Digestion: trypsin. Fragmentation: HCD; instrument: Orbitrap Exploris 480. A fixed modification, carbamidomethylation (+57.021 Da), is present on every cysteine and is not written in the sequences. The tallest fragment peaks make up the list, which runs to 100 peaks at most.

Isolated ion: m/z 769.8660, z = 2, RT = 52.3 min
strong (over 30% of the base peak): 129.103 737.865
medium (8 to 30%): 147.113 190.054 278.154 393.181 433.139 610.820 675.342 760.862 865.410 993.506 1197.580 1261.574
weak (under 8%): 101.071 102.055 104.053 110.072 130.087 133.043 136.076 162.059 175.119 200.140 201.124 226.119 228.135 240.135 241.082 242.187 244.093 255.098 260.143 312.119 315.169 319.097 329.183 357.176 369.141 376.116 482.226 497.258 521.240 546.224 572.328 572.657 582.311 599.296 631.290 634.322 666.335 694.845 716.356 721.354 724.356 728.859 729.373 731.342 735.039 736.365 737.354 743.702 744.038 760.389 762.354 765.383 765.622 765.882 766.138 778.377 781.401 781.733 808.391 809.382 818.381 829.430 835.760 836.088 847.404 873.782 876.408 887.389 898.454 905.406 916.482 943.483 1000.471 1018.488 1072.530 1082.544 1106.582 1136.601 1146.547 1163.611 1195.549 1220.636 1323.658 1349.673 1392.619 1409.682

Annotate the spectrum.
[(147.113, "y1+"), (278.154, "y2+"), (393.181, "y3+"), (521.240, "y4+"), (634.322, "y5+"), (721.354, "y6+"), (808.391, "y7+"), (865.410, "y8+"), (993.506, "y9+"), (497.258, "y9++"), (1106.582, "y10+"), (1163.611, "y11+"), (582.311, "y11++"), (1220.636, "y12+"), (610.820, "y12++"), (1349.673, "y13+"), (675.342, "y13++"), (190.054, "b1+"), (319.097, "b2+"), (376.116, "b3+"), (433.139, "b4+"), (546.224, "b5+"), (731.342, "b7+"), (905.406, "b9+"), (1018.488, "b10+"), (1146.547, "b11+"), (1261.574, "b12+"), (631.290, "b12++"), (1392.619, "b13+"), (129.103, "y1-H2O+"), (130.087, "y1-NH3+"), (260.143, "y2-H2O+"), (847.404, "y8-H2O+"), (666.335, "y13-H2O++"), (255.098, "b2-CH4SO+"), (312.119, "b3-CH4SO+"), (369.141, "b4-CH4SO+"), (482.226, "b5-CH4SO+"), (887.389, "b9-H2O+"), (1000.471, "b10-H2O+"), (1082.544, "b11-CH4SO+"), (1197.580, "b12-CH4SO+"), (162.059, "a1+"), (737.865, "p-CH4SO++"), (760.862, "p-H2O++"), (201.124, "internal SL"), (228.135, "internal GGL"), (242.187, "internal LK"), (244.093, "internal QD"), (329.183, "internal SLQ"), (357.176, "internal LQD"), (101.071, "immonium Q"), (102.055, "immonium E"), (104.053, "immonium M")]

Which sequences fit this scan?
* (+42.01)-M(+15.99)EGGLKGSSLQDMK	99%

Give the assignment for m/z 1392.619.
Ion: b13+. m/z: 1392.619. Corresponds to the first 13 residues (MEGGLKGSSLQDM), charge 1+.

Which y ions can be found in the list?
y1, y2, y3, y4, y5, y6, y7, y8, y9, y10, y11, y12 and y13.

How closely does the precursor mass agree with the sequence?
Expected m/z 769.8631; deviation +3.8 ppm.

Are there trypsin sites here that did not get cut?
1, namely after K6.